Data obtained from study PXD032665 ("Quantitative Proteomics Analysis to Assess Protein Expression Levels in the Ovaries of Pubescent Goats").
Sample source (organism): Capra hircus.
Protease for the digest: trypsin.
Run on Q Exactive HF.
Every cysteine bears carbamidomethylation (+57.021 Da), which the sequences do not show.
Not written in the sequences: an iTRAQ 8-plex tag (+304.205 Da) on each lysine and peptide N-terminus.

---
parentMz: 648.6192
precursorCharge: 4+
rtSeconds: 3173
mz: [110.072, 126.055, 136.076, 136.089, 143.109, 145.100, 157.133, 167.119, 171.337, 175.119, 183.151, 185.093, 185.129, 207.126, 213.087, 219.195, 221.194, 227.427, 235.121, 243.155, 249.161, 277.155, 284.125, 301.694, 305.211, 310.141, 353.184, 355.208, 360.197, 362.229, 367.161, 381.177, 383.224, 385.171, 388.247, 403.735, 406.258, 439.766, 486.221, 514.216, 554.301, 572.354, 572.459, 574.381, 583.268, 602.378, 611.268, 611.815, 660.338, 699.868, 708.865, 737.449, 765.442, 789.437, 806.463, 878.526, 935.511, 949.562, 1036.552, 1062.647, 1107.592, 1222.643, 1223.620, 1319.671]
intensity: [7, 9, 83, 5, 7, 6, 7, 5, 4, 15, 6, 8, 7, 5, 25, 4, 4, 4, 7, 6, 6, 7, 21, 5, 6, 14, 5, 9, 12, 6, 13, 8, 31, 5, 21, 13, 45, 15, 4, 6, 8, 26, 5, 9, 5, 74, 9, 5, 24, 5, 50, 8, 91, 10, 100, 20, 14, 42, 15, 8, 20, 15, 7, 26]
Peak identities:
mz,ion
110.07,immonium H
136.08,immonium Y
157.13,internal-LA-CO
175.12,y1
185.09,internal-PD-CO
185.13,internal-LA
213.09,internal-PD
235.12,internal-PH
249.16,internal-YL-CO
277.16,internal-YL
284.13,internal-PDA
305.21,tag ion
310.14,internal-PPD
355.21,y6++
381.18,internal-PPDA
385.17,internal-PDAT
403.74,y7++
406.26,b1
514.22,internal-PDATE
554.30,y10++
572.35,y5
574.38,a3
602.38,b3
611.27,internal-PPDATE
611.82,y11++
660.34,y12++
699.87,y13-H2O++
708.87,y13++
737.45,a4
765.44,b4
789.44,y7-NH3
806.46,y7
878.53,b5
935.51,y8
949.56,b6
1036.55,y9
1062.65,b7
1107.59,y10
1319.67,y12
Suggested sequence: TPVYLALLPPDATEPHGQLVR
Posterior probability: 99%
Error: +2.0 ppm; Share of listed intensity explained: 81%; Protein: Carbonyl reductase (NADPH) (CBR3, A0A452FJ92); Location: 250-270; Observed mass: 2590.448 Da; Termini: one end was not made by the enzyme